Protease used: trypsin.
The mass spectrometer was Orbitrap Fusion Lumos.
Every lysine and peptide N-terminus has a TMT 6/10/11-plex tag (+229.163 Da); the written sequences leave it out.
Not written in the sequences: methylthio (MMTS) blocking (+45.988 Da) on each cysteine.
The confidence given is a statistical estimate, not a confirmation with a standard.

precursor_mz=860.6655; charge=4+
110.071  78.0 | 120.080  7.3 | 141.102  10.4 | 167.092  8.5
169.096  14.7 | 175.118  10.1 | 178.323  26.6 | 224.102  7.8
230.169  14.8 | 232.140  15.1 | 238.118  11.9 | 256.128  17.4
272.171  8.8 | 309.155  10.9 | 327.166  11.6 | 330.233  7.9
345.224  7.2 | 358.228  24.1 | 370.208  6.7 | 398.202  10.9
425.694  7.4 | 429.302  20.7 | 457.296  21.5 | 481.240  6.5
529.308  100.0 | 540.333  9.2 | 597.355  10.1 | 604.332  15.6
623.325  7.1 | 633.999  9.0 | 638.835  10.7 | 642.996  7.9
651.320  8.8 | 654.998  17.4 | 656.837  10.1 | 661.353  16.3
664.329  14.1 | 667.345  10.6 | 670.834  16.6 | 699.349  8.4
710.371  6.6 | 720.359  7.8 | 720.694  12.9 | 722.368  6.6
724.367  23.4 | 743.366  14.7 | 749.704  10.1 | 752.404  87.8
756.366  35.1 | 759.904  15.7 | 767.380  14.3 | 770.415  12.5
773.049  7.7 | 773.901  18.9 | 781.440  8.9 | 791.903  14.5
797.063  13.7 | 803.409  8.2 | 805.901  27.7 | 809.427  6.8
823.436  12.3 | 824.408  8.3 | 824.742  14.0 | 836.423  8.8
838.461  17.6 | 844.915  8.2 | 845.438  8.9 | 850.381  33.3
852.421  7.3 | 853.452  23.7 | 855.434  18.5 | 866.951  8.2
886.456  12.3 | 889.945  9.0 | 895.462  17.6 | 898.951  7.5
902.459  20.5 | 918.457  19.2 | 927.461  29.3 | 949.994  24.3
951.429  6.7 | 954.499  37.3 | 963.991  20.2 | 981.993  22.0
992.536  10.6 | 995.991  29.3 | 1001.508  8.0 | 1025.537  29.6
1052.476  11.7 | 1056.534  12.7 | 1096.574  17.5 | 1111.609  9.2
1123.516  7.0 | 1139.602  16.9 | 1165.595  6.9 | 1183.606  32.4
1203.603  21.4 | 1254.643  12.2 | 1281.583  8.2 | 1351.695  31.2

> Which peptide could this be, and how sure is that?
QVM(+15.99)GPSGPGFHGNVVSGHPASAATTPGS(+79.97)PSLGR
P(correct): 0.98
Also possible: none found

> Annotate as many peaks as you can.
110.071: imm. H
120.080: imm. F
141.102: internal PA-CO
169.096: internal PA
175.118: y1
230.169: whole tag
232.140: y2
238.118: internal PAS-H2O
256.128: internal PAS
327.166: internal PASA
330.233: a1
345.224: y3
358.228: b1
370.208: internal GNVV
398.202: internal PASAA
425.694: y8^2
429.302: a2
457.296: b2
529.308: y5
540.333: b3-CH4SO
597.355: b4-CH4SO
604.332: b3
661.353: b4
664.329: b18^3
670.834: b11^2
699.349: b12^2
720.359: b20^3
720.694: b20^3+i
752.404: y8-H3PO4
756.366: b13^2
773.049: b22^3
781.440: b6-CH4SO
805.901: b14^2
838.461: b7-CH4SO
845.438: b6
850.381: y8
853.452: y9-H3PO4
855.434: b15^2
889.945: b16-H2O^2
898.951: b16^2
902.459: b7
918.457: b17-H2O^2
927.461: b17^2
951.429: y9
954.499: y10-H3PO4
992.536: b9-CH4SO
995.991: b18^2
1001.508: y22-H3PO4^2
1025.537: y11-H3PO4
1052.476: y10
1056.534: b9
1096.574: y12-H3PO4
1123.516: y11
1139.602: b10-CH4SO
1183.606: y13-H3PO4
1203.603: b10
1254.643: y14-H3PO4
1281.583: y13
1351.695: y15-H3PO4

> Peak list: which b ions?
b1, b2, b3, b4, b6, b7, b9, b10, b11, b12, b13, b14, b15, b16, b17, b18, b20 and b22.